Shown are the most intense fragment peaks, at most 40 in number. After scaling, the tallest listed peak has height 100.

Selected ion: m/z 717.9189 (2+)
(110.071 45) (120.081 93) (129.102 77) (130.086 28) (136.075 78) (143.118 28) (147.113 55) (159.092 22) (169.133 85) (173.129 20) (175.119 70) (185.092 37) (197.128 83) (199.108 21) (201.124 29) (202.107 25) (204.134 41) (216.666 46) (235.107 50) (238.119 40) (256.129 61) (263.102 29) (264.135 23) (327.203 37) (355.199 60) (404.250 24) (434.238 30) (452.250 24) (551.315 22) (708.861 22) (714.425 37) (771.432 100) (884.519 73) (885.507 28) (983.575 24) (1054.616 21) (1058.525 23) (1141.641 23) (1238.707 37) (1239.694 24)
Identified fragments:
y1-H2O 129.102
y1-NH3 130.086
y1 147.113
a2 169.133
int SI-CO 173.129
int PS 185.092
b2 197.128
int SI 201.124
y2 204.134
int APS-H2O 238.119
int APS 256.129
int PSAV 355.199
y4 404.250
b5-H2O 434.238
b5 452.250
b6 551.315
y8 771.432
y9 884.519
y10 983.575
y11 1054.616
y12 1141.641
y13 1238.707
Best hit: [+26.0157]-VAPSAVLGPNVSIGK
Match confidence: fairly confident
Modifications: an acetaldehyde adduct on the N-terminus
Calculated monoisotopic mass: 1433.8242 Da
Precursor mass error: -0.7 ppm
Backbone bonds with an ion: 9 of 14
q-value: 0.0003
From protein: Mannose-1-phosphate guanylyltransferase regulatory subunit alpha (Gmppa, Q922H4)
Protein positions: 295-309
Measured neutral mass: 1433.823 Da
Order not fixed by the main ion series: V1-A2, G8-V11, S12-I13

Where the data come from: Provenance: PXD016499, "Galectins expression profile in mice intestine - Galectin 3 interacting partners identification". The sample under study is from Mus musculus. Conditions of this sample: strain: C57BL/6; material: jejunum enterocytes. The proteins underwent trypsin digestion. The fragments were produced by HCD.